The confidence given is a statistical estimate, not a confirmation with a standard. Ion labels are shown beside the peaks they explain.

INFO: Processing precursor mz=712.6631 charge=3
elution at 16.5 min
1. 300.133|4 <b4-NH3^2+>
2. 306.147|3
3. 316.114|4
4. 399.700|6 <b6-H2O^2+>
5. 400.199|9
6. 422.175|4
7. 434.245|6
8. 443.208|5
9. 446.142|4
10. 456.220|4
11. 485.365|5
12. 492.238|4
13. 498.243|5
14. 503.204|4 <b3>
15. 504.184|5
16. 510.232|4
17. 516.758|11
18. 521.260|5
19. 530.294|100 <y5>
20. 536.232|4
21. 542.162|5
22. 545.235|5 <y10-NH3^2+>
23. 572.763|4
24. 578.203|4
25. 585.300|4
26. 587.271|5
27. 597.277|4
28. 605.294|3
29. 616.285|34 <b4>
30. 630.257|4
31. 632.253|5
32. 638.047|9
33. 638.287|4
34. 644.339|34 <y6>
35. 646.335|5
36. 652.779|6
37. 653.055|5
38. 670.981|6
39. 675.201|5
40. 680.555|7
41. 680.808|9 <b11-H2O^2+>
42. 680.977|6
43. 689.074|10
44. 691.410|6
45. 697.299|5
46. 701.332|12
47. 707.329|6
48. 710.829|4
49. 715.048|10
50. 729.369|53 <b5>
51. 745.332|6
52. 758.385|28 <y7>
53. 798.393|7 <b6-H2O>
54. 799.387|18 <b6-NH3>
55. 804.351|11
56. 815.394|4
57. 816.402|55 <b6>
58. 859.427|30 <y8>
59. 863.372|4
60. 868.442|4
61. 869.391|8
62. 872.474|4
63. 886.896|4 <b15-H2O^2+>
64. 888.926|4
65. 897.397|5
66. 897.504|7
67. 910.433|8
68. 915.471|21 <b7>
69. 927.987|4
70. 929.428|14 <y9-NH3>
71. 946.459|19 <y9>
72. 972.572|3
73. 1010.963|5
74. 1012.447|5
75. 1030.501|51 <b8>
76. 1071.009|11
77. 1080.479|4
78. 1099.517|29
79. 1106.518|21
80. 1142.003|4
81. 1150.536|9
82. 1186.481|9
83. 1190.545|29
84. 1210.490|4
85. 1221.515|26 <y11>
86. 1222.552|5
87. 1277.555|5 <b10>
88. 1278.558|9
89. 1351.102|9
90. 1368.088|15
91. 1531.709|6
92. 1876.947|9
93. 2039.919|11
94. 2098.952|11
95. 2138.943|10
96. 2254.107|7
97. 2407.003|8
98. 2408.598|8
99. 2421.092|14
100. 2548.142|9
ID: [Carbamidomethyl]-C[Carbamidomethyl]REILSVDC[Carbamidomethyl]STNNPSQAK [more likely than not, 75%]; else C[Carbamidomethyl]RE[Carbamidomethyl]ILSVDC[Carbamidomethyl]STNNPSQAK [less likely, 15%]
Protein match: Clusterin (CLU, P10909) | Organism: Homo sapiens | Measured neutral mass: 2134.967 Da

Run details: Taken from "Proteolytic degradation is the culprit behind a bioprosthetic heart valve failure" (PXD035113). Sample: Homo sapiens. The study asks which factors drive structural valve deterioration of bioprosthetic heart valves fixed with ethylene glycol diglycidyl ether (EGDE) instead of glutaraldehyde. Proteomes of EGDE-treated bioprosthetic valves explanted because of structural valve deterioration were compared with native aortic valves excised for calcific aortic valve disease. The digestion used trypsin. These spectra were measured on maXis.